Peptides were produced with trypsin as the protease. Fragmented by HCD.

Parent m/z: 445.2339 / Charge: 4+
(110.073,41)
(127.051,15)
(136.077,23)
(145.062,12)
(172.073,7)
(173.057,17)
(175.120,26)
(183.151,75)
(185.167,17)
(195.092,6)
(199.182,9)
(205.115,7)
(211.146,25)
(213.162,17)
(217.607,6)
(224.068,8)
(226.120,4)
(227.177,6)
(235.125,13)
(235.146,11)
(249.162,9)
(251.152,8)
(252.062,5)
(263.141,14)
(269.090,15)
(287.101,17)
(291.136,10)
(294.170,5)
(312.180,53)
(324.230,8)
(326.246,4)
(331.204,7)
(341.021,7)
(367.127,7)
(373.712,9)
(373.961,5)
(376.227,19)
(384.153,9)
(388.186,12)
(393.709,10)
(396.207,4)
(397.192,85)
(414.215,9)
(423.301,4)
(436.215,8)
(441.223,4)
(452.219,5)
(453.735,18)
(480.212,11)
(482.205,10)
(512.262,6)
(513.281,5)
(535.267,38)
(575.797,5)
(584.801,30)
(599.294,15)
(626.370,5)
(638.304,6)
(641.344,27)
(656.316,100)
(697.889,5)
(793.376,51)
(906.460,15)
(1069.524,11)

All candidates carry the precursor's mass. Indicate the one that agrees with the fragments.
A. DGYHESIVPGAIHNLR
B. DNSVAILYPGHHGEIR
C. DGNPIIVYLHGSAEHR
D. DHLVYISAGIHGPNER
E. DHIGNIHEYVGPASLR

(C)
Compare the matched b and y ions: 3 for A, 2 for B, 18 for C, 4 for D and 3 for E.

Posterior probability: 0.99
Fragment assignments: 110.073: immonium H, 136.077: immonium Y, 145.062: a2, 172.073: internal GN, 173.057: b2, 175.120: y1, 183.151: internal PI-CO, 185.167: internal IV-CO, 199.182: internal II-CO, 211.146: internal PI, 213.162: internal IV, 227.177: internal II, 235.146: internal VY-CO, 251.152: internal LH, 263.141: internal VY, 269.090: b3-H2O, 287.101: b3, 294.170: y2-H2O, 312.180: y2, 324.230: internal PII, 326.246: internal IIV, 367.127: b4-NH3, 373.712: y13(4+), 373.961: y13(4+) 13C, 376.227: internal IVY, 384.153: b4, 388.186: y7-H2O(2+), 397.192: y7(2+), 414.215: internal YLH, 423.301: internal PIIV, 441.223: y3, 453.735: y8(2+), 480.212: b5-NH3, 512.262: y4, 535.267: y9(2+), 575.797: y10-H2O(2+), 584.801: y10(2+), 599.294: y5, 638.304: y6-H2O, 641.344: y11(2+), 656.316: y6, 697.889: y12(2+), 793.376: y7, 906.460: y8, 1069.524: y9